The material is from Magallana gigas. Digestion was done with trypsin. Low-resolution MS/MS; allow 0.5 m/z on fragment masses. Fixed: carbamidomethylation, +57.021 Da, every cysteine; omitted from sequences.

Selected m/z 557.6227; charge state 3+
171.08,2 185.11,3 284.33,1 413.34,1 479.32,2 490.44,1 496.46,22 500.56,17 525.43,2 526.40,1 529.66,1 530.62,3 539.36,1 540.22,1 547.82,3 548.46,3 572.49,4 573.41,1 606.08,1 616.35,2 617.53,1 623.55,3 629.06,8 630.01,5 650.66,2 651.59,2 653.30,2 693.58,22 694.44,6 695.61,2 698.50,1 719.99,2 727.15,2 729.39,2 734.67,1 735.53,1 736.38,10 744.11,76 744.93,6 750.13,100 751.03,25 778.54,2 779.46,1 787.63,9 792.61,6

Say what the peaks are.
185.11,b2
496.46,y13+++
616.35,y5
617.53,y5 13C
729.39,y6
744.11,y13++
787.63,y14++

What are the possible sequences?
- PSPMSLSELLHFGQK | 0.99